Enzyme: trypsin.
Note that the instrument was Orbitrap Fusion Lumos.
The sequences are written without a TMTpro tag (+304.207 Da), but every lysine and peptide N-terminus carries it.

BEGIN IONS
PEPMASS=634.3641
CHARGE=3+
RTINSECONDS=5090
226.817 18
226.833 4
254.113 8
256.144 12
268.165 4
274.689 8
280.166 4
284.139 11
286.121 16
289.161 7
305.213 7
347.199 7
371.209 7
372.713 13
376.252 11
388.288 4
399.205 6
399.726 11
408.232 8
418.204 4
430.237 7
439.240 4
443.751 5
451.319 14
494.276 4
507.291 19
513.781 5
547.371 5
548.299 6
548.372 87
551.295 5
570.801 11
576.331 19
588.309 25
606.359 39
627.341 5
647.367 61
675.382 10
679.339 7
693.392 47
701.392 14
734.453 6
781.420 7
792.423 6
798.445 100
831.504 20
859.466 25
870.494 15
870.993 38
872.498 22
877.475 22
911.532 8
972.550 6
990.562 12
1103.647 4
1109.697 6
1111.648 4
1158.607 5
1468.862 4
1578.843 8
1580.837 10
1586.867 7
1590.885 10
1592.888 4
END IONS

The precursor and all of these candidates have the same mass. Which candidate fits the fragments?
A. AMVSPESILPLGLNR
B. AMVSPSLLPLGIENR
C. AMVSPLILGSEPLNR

Answer: B
Matched b and y ions: 6 for A, 15 for B and 6 for C.

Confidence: almost certain
Fragment assignments:
289.161 y2
418.204 y3
588.309 y5
701.392 y6
798.445 y7
399.726 y7^2+
911.532 y8
1111.648 y10
376.252 b1
507.291 b2
606.359 b3
693.392 b4
877.475 b6
990.562 b7
1103.647 b8
781.420 y7-NH3
675.382 b4-H2O
859.466 b6-H2O
972.550 b7-H2O
268.165 int PLG
305.213 cleaved tag